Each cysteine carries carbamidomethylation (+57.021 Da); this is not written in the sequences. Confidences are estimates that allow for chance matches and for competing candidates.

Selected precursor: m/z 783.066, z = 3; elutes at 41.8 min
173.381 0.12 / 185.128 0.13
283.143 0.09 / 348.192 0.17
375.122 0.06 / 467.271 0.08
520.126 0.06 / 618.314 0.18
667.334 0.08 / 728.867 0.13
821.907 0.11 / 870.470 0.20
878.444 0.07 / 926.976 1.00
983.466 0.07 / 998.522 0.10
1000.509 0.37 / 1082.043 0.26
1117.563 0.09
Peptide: LAYFPLWSYAHQPAVELADR - probable
Elemental formula: C112H159N27O29
Theoretical neutral mass: 2346.1797 Da
Share of listed intensity explained: 78%
Bond coverage: 9 of 19
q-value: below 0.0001
Protein match: L-lysine--8-amino-7-oxononanoate transaminase (bioK1, A0A0D8FYE0)
Measured neutral mass: 2346.176 Da
Termini: one end was not made by the enzyme
Fragment annotation: {"b(2)": 185.13, "b(3)": 348.19, "y(13) 2+": 728.87, "y(14) 2+": 821.91, "y(8)": 870.47, "y(15) 2+": 878.44, "y(16) 2+": 926.98, "y(9)": 998.52, "y(17) 2+": 1000.51, "y(18) 2+": 1082.04, "y(19) 2+": 1117.56}

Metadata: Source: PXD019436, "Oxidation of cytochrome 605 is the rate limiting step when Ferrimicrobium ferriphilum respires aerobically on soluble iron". Species sampled: Ferrimicrobium acidiphilum DSM 19497. Experimental condition: strain: DSM 19497; material: cells. The digest was prepared with trypsin. Run on Orbitrap Fusion, fragmented with HCD.